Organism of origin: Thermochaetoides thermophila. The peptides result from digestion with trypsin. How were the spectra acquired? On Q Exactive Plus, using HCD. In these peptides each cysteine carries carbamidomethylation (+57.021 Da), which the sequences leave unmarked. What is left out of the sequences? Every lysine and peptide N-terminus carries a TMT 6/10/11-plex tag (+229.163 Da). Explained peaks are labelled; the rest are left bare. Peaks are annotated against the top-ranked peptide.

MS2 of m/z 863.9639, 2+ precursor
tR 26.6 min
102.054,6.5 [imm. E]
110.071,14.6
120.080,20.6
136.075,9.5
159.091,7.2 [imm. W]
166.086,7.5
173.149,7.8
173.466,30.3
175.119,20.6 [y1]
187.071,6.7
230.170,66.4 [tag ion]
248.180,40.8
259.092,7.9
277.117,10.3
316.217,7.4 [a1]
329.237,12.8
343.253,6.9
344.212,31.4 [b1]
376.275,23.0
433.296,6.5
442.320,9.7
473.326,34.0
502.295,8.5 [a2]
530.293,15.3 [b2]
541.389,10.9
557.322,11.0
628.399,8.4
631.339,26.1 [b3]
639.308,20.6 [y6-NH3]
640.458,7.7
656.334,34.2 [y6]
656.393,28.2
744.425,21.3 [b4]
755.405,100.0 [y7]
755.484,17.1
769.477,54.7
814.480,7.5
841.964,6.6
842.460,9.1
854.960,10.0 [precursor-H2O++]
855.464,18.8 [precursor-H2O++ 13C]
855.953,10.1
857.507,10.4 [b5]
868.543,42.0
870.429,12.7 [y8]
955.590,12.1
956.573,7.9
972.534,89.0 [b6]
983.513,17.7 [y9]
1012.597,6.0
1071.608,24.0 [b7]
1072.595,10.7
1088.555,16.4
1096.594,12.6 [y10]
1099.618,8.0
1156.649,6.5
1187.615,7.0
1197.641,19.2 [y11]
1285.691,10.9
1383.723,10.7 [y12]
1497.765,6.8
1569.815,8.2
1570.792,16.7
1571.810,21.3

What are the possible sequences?
NWTIIDVPPGTER
Estimated confidence: strong, 90%

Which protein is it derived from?
DUF8035 domain-containing protein (CTHT_0014550, G0S1R6, Chaetomium thermophilum), residues 308 to 320.

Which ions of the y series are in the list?
y1, y6, y7, y8, y9, y10, y11 and y12.